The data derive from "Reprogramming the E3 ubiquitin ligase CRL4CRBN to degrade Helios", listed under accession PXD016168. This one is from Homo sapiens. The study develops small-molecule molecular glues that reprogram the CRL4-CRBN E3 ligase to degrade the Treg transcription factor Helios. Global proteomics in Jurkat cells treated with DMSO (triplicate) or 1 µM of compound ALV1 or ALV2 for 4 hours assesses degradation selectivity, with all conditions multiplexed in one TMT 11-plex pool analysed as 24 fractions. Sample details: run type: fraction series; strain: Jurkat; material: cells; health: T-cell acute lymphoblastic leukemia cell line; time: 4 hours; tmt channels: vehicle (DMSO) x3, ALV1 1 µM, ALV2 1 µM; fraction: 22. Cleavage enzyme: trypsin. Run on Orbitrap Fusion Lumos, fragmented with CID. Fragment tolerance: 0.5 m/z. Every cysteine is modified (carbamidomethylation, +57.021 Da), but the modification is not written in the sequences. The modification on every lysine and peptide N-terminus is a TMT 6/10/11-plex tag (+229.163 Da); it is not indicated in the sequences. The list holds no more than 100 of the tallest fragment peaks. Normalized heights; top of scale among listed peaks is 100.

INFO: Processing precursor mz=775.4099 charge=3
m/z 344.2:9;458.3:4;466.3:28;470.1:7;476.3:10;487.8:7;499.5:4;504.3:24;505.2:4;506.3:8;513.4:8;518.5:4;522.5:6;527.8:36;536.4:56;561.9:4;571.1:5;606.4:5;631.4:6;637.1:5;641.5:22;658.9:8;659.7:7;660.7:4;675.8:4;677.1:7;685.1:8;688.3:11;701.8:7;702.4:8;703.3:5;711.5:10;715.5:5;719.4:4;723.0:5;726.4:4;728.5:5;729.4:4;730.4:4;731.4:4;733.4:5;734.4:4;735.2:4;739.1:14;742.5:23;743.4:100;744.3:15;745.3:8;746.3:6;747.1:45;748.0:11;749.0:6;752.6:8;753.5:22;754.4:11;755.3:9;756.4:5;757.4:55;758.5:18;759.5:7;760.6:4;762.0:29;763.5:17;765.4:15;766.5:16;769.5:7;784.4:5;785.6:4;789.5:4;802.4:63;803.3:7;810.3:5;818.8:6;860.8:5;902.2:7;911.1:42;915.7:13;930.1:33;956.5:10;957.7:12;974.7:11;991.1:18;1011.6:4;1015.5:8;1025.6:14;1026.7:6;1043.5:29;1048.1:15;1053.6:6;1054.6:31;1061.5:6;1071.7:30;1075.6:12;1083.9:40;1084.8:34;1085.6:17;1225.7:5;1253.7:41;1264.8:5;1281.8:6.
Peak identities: 344.2 = b(1), 466.3 = y(4), 476.3 = a(2) or y(14)^3+, 504.3 = b(2), 505.2 = b(2) M+1, 536.4 = y(10)^2+, 641.5 = y(12)^2+, 685.1 = y(13)^2+, 688.3 = b(4), 702.4 = y(6)-NH3, 703.3 = y(6)-NH3 M+1, 762.0 = y(15)^2+, 784.4 = b(5)-H2O, 789.5 = y(7)-NH3, 802.4 = b(5), 803.3 = b(5) M+1, 911.1 = y(18)^2+, 930.1 = b(16)^2+, 956.5 = b(7), 974.7 = y(9), 991.1 = y(19)^2+, 1015.5 = a(8), 1025.6 = b(8)-H2O, 1026.7 = b(8)-H2O M+1, 1043.5 = b(8), 1071.7 = y(10), 1075.6 = b(19)^2+, 1253.7 = b(10), 1281.8 = y(12)
Proposed peptides: {"NCPSNPGSPLPPASPRPPPR": "99%"}
Monoisotopic mass: 2323.2058 Da | Error: +0.9 ppm | Matched intensity: 40% | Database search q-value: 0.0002 | Source protein: Protein FAM117A (FAM117A, Q9C073) | Position in protein: 400-419